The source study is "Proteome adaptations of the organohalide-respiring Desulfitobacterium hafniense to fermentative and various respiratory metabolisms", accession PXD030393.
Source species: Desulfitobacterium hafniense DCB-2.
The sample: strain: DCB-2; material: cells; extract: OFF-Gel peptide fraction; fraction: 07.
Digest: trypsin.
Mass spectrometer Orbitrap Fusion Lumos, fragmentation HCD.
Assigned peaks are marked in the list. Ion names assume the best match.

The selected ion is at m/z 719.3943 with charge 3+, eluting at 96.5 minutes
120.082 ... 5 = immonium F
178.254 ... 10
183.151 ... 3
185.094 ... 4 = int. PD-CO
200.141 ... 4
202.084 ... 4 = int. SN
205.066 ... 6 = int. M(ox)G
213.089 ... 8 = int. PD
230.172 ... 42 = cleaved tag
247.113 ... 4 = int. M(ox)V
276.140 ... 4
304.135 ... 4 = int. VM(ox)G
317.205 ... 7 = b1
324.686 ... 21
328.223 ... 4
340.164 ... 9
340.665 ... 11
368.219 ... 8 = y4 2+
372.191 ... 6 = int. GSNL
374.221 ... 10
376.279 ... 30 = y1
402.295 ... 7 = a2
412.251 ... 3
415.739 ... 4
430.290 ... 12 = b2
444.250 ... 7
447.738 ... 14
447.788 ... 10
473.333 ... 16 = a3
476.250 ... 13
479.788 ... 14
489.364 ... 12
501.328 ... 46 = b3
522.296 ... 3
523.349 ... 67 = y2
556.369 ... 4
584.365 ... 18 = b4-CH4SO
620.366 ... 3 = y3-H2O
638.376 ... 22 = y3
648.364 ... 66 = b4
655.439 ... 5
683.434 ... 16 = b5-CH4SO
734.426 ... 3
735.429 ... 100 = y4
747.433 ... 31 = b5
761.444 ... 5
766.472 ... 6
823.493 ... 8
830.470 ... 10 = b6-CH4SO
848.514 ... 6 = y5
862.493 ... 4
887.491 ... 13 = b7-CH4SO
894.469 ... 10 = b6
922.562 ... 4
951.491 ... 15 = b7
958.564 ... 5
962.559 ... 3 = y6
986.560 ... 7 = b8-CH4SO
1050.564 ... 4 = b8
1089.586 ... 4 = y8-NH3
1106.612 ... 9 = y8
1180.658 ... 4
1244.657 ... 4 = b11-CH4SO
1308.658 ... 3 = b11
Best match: (tmt)-SIAM(ox)VM(ox)GVGSNLPDFK(tmt)
Certainty: almost certain
Also possible: none close
Precursor mass error: +8.7 ppm; Share of listed intensity explained: 75%; Backbone bonds with an ion: 14 of 15; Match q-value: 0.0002; From protein: Vitamin B12 dependent methionine synthase activation region (Dhaf_3878, B8FSA6); Organism: Desulfitobacterium hafniense; Observed mass: 2155.161 Da; Residues the ladder does not order: G9-S10